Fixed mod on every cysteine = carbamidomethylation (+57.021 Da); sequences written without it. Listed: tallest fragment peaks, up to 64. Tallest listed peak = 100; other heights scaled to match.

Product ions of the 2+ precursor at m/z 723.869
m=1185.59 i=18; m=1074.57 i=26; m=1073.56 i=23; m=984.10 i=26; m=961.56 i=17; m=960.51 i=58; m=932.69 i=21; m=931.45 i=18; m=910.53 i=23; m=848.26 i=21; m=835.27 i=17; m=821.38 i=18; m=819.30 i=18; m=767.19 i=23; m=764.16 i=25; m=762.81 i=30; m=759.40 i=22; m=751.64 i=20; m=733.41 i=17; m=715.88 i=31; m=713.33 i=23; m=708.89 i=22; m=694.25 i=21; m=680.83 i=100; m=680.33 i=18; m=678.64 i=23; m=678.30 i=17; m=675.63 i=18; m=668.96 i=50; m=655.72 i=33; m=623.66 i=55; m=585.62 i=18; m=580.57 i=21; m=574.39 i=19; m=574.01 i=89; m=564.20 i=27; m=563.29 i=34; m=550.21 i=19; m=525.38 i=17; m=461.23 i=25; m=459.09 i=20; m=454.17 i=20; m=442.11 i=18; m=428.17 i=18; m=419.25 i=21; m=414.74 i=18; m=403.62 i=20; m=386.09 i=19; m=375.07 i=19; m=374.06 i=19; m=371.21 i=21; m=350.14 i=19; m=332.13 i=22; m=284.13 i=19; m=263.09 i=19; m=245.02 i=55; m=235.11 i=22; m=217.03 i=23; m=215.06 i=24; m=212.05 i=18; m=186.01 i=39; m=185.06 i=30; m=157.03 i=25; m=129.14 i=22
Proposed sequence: DEEITDAVIEGKK, fairly high
Theoretical neutral mass: 1445.7250 Da; Intensity explained: 18%; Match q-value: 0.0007; Taxon: Trichodesmium erythraeum
Peak assignments: 960.51 [y_9], 245.02 [b_2], 461.23 [y_4], 217.03 [a_2], 1073.56 [y_10], 332.13 [y_3], 459.09 [a_4], 574.39 [y_5], 374.06 [b_3], 1185.59 [y_11-NH3], 961.56 [y_9 M+1]

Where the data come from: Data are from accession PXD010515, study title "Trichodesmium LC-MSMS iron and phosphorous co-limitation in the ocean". The biological material was derived from Trichodesmium erythraeum IMS101. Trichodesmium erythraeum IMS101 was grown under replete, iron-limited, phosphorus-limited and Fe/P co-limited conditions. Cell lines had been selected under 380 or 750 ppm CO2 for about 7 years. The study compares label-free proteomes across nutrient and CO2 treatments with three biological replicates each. Conditions of this sample: strain: IMS101. Digested with trypsin. Data were collected on Orbitrap Fusion. Fragment masses are of low resolution, good to about 0.5 m/z.